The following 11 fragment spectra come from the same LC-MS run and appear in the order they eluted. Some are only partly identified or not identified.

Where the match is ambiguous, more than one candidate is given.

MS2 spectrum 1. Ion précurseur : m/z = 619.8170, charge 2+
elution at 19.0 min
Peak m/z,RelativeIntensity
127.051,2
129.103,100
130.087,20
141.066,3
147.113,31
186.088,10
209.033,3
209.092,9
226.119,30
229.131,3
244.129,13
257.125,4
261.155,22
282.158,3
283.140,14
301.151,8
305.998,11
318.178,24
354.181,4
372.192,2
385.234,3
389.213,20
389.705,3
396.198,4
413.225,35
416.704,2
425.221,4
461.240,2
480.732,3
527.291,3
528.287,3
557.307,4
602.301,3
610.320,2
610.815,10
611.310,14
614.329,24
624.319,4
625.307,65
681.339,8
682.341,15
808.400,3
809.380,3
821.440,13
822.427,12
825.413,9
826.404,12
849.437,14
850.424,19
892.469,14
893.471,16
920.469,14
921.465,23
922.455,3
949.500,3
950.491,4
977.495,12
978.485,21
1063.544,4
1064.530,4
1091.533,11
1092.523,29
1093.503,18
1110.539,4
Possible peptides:
1) GGAARPNGPAAGNK as its M+1 isotope: 75%
2) GGAARPN[Deamidated]GPAAGNK: 15%
The 1 Da shift has two readings: isotope or deamidation.
Matched peaks (top candidate):
- y1-H2O, 129.103
- y1-NH3, 130.087
- y1, 147.113
- b3, 186.088
- internal GPA, 226.119
- a4, 229.131
- y2-NH3, 244.129
- b4, 257.125
- y2, 261.155
- y3-NH3, 301.151
- y3, 318.178
- y4-NH3, 372.192
- a5, 385.234
- y4, 389.213
- b9²⁺, 389.705
- b5-NH3, 396.198
- b5, 413.225
- b10-NH3²⁺, 416.704
- b10²⁺, 425.221
- b12-NH3²⁺, 480.732
- y6, 557.307
- prec-H2O²⁺, 610.320
- prec-NH3²⁺, 610.815
- y7, 614.329
- b7, 624.319
- b8, 681.339
- b8 13C, 682.341
- y9-NH3, 808.400
- a10, 821.440
- y9, 825.413
- b10, 849.437
- a11, 892.469
- a11 13C, 893.471
- b11, 920.469
- b11 13C, 921.465
- a12, 949.500
- b12, 977.495
- a13, 1063.544
- b13, 1091.533

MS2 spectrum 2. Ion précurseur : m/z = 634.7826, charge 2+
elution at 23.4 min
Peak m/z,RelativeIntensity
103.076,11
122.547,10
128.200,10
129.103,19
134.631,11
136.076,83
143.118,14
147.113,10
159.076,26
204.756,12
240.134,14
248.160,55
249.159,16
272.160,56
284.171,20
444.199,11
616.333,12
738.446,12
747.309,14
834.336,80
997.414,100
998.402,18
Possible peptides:
1) TGIYSS[Formyl]TSC[Carbamidomethyl]HK: 35%
2) TGIYSSTS[Formyl]C[Carbamidomethyl]HK: 35%
3) TGIYSST[Formyl]SC[Carbamidomethyl]HK: 20%
These differ only in where the modification sits.
Matched peaks (top candidate):
- y1-H2O, 129.103
- Y immonium, 136.076
- y1, 147.113
- b2, 159.076
- b3, 272.160
- y2, 284.171
- y3, 444.199
- y6, 747.309
- y7, 834.336
- y8, 997.414

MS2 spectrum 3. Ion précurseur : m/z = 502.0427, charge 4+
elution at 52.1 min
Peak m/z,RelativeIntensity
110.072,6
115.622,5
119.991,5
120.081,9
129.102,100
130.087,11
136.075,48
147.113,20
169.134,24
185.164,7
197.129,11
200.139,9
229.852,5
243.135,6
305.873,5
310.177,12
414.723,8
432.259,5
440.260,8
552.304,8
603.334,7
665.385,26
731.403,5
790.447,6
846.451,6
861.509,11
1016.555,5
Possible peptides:
1) [Acetyl]-LRQYKDVAKPVIELYK: 85%
Residues the ladder does not order: L1-Q3, Y4-D6, V7-A8, P10-V11, E13-L14
Matched peaks:
- y1-H2O, 129.102
- y1-NH3, 130.087
- Y immonium, 136.075
- y1, 147.113
- internal PV-CO, 169.134
- internal PV, 197.129
- internal AK, 200.139
- internal IE, 243.135
- y2, 310.177
- b6-H2O²⁺, 414.723
- b3, 440.260
- y4, 552.304
- y5, 665.385
- b6, 846.451
- y7, 861.509
- b8, 1016.555

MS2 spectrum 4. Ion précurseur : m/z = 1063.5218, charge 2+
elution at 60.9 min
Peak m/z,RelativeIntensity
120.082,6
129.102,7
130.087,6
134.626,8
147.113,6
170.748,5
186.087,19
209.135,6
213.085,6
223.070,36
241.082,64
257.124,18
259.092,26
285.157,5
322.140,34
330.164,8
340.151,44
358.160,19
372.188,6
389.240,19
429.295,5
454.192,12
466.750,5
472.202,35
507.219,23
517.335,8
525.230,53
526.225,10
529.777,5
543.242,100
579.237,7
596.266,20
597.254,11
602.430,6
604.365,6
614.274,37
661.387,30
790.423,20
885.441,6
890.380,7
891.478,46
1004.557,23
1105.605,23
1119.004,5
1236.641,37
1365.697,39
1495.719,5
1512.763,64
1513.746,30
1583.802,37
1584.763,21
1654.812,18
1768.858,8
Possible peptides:
1) [Acetyl]-ESVNAAFEMTLTEGSKLEK: 90%
Residues the ladder does not order: E1-S2, L17-E18
Matched peaks:
- F immonium, 120.082
- y1-H2O, 129.102
- y1-NH3, 130.087
- y1, 147.113
- internal NA, 186.087
- b2-H2O, 241.082
- internal NAA, 257.124
- b2, 259.092
- internal VNA, 285.157
- a3, 330.164
- b3-H2O, 340.151
- b3, 358.160
- internal SVNA, 372.188
- y3, 389.240
- b4-H2O, 454.192
- b4, 472.202
- y4, 517.335
- b5-H2O, 525.230
- b5, 543.242
- b6-H2O, 596.266
- b6-NH3, 597.254
- y5, 604.365
- b6, 614.274
- y6, 661.387
- y7, 790.423
- b8, 890.380
- y8, 891.478
- y9, 1004.557
- y10, 1105.605
- y11, 1236.641
- y12, 1365.697
- y13-NH3, 1495.719
- y13, 1512.763
- y14, 1583.802
- y15, 1654.812
- y16, 1768.858

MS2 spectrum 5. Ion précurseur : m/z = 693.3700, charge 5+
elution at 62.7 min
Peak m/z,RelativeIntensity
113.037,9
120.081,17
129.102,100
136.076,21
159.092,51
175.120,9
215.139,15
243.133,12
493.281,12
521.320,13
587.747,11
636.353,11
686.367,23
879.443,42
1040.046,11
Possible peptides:
1) LEKPPKEGVYELATFQMKPGGPALWGDAFKR as its M+2 isotope: 55%
Matched peaks:
- F immonium, 120.081
- Y immonium, 136.076
- W immonium, 159.092
- y1, 175.120
- a2, 215.139
- b2, 243.133
- internal PGGPAL, 493.281
- y4, 521.320
- y5, 636.353
- y13²⁺, 686.367
- y7, 879.443

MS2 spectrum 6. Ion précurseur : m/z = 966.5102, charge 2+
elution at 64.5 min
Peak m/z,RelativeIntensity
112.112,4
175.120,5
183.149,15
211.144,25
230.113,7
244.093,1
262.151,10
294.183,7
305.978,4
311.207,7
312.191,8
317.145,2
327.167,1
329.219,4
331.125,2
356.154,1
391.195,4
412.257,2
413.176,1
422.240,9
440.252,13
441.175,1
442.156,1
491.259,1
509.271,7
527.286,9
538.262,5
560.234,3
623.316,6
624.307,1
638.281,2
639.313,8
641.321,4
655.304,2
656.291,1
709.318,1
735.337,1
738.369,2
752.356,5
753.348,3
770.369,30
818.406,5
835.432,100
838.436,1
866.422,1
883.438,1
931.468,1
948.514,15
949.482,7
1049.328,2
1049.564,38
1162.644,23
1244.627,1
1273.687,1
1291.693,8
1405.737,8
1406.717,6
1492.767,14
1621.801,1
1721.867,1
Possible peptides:
1) [Delta:H(2)C(2)]-LATQSNEITIPVTFESR: 80%
Matched peaks:
- a1, 112.112
- y1, 175.120
- a2, 183.149
- b2, 211.144
- internal TQ, 230.113
- internal NE, 244.093
- y2, 262.151
- b3-H2O, 294.183
- b3, 312.191
- internal TQS, 317.145
- internal SNE, 331.125
- y3, 391.195
- a4, 412.257
- b4-H2O, 422.240
- b4, 440.252
- b5-H2O, 509.271
- b5, 527.286
- y4, 538.262
- b6-H2O, 623.316
- b6-NH3, 624.307
- y5, 639.313
- b6, 641.321
- y6, 738.369
- b7-H2O, 752.356
- b7-NH3, 753.348
- b7, 770.369
- y7-NH3, 818.406
- y7, 835.432
- b8-NH3, 866.422
- b8, 883.438
- y8, 948.514
- y9, 1049.564
- y10, 1162.644
- y11-H2O, 1273.687
- y11, 1291.693
- y12, 1405.737
- y13, 1492.767
- y15, 1721.867

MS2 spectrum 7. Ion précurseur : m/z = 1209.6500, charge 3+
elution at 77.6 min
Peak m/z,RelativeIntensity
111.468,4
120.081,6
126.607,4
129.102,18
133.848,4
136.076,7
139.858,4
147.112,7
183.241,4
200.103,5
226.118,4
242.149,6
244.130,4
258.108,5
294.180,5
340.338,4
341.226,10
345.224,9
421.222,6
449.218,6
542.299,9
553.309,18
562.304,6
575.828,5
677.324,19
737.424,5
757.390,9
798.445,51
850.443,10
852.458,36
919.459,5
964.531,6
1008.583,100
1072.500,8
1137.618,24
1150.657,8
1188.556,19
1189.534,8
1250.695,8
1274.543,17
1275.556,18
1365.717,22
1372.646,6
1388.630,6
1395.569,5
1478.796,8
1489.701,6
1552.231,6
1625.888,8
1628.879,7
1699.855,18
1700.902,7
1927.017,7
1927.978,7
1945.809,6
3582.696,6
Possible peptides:
1) ALRPDLADKVASVYEAPGFFLDLEPIPGALDAVR as its M+1 isotope: 90%
Residues the ladder does not order: A1-R3, P4-D5, L6-A7, K9-A11, S12-E15, P17-F19, P25-I26, P27-D31, A32-R34
Matched peaks:
- F immonium, 120.081
- Y immonium, 136.076
- internal APG, 226.118
- internal GAL, 242.149
- internal DK, 244.130
- b3, 341.226
- y3, 345.224
- internal PGFF, 449.218
- b5, 553.309
- b11²⁺, 575.828
- internal PGFFLD, 677.324
- b7, 737.424
- y8, 798.445
- b16²⁺, 850.443
- b8, 852.458
- y10, 1008.583
- y11, 1137.618
- b11, 1150.657
- y12, 1250.695
- y13, 1365.717
- y14, 1478.796
- y15, 1625.888
- b15, 1628.879
- b16, 1699.855
- y18, 1927.017

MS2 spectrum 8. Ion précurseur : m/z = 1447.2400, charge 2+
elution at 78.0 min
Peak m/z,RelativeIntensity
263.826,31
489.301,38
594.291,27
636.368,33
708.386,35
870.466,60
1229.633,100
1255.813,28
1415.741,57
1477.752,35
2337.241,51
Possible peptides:
1) GVLETFSGTETNKIWPYVYAFLQTK as its M+1 isotope: 60%
Matched peaks:
- y4, 489.301
- internal PYVYA, 594.291
- y5, 636.368
- y7, 870.466
- y10, 1229.633
- y11, 1415.741
- b14, 1477.752

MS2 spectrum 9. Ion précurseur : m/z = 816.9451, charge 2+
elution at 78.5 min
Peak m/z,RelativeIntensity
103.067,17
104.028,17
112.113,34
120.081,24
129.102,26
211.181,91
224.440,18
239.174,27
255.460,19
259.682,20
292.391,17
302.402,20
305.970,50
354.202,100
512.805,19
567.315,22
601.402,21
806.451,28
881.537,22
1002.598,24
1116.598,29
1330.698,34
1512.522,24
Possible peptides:
1) [Delta:H(2)C(2)]-VLDVNLM[Oxidation]GTFNVIR: 40%
Matched peaks:
- F immonium, 120.081
- a2, 211.181
- b2, 239.174
- b3, 354.202
- b5, 567.315
- y7, 806.451

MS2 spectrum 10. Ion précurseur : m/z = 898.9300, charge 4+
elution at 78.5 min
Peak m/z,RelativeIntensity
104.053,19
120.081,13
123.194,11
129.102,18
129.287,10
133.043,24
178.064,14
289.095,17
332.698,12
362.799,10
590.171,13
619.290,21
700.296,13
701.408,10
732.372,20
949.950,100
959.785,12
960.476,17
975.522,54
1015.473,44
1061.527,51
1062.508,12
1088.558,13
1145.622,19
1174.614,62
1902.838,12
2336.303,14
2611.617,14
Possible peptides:
1) FKITNDC[Carbamidomethyl]PEHLESIDVMC[Carbamidomethyl]QVLTDLIDEEVK as its M+2 isotope: 50%
2) FKITNDC[Carbamidomethyl]PEHLESIDVMC[Carbamidomethyl]Q[Deamidated]VLTDLIDEEVK as its M+1 isotope: 5%
The 1 Da shift has two readings: isotope or deamidation.
Matched peaks (top candidate):
- M immonium, 104.053
- F immonium, 120.081
- y1-H2O, 129.102
- C(cam) immonium, 133.043
- internal C[Carbamidomethyl]Q, 289.095
- y5, 619.290
- y6, 732.372
- b16²⁺, 949.950
- y8, 960.476
- b17²⁺, 1015.473
- y9, 1061.527
- y10, 1174.614

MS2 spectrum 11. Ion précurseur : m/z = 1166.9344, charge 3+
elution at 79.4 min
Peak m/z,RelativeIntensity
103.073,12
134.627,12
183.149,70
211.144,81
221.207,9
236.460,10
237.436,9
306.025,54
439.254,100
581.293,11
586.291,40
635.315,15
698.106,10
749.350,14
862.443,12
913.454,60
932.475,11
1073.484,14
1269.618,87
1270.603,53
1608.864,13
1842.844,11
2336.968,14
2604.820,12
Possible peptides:
1) [Delta:H(2)C(2)]-ALIDM[Oxidation]YIEGIADLGEMILLLPVC[Carbamidomethyl]PPEEKDAK: 40%
Matched peaks:
- a2, 183.149
- b2, 211.144
- b4, 439.254
- internal PPEEK, 581.293
- b5, 586.291
- y11²⁺, 635.315
- b6, 749.350
- b7, 862.443
- y8, 913.454
- y9, 1073.484
- y11, 1269.618
- y14, 1608.864

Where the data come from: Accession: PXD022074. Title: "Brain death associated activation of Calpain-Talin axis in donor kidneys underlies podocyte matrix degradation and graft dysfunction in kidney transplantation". Organism: Homo sapiens. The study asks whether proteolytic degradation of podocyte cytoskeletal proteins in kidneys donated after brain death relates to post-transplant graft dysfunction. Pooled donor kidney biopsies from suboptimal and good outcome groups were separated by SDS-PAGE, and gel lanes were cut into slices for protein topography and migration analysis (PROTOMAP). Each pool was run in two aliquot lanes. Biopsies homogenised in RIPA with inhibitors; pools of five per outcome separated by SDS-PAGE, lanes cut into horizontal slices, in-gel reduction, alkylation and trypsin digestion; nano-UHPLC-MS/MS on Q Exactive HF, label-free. Sample conditions: run type: fraction series; material: kidney cortex biopsy, pooled; fraction: gel slice 19. Proteolysis: trypsin. Analysis was carried out on Q Exactive HF.